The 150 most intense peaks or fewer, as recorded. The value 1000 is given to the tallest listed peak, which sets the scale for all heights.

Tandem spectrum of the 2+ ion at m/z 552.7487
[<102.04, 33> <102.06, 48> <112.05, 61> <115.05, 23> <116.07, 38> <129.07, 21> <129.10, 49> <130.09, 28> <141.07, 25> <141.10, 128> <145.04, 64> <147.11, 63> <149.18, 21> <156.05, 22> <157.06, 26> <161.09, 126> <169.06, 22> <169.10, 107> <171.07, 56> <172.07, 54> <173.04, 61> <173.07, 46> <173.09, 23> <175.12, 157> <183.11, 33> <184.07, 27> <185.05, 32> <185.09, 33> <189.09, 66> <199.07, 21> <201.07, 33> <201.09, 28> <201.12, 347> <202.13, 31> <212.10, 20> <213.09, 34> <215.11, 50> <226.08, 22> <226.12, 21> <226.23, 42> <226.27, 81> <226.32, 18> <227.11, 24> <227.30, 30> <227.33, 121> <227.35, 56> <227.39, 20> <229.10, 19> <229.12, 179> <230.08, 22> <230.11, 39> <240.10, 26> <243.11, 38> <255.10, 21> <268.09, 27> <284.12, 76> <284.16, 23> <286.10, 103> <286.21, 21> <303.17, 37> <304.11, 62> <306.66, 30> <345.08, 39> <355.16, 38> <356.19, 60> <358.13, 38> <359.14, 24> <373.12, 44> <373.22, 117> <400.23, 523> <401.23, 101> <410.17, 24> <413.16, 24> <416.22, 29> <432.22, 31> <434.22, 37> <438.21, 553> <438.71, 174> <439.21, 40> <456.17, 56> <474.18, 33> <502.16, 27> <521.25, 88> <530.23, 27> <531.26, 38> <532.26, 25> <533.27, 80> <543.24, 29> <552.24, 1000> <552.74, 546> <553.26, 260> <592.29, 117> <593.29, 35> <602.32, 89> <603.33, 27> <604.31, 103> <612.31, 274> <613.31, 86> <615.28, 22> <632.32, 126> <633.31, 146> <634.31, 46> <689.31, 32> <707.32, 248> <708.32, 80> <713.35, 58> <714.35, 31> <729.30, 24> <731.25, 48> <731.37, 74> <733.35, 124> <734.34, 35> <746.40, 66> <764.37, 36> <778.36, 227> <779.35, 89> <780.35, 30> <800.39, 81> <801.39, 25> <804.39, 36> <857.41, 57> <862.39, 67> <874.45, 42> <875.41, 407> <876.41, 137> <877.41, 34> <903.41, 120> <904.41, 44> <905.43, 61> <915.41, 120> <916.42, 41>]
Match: GGGAEEATEAGR
Conf.: 90%
Lower-ranked matches: none
Modifications: none
Intensity explained: 9%
From protein: Gamma-taxilin (TXLNG, Q9NUQ3)
Residues: 13-24
Protein's organism: Homo sapiens
Neutral mass: 1103.483 Da
Fragment ions:
175.12	y1
303.17	y3
432.22	y4
533.27	y5
604.31	y6
733.35	y7
862.39	y8
115.05	b2
172.07	b3
243.11	b4
215.11	y2-NH3
915.41	y9-H2O
102.06	immonium E
916.42	y9-H2O 13C

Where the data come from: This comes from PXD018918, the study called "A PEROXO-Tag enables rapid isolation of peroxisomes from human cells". Material from Homo sapiens was analysed. Sample conditions: strain: HEK293T; material: whole-cell lysate; extract: none (whole-cell digest); pool: Control-PEROXO and HA-PEROXO cells combined, high pH fractionated. Digested with trypsin. Mass spectrometer: Q Exactive HF-X.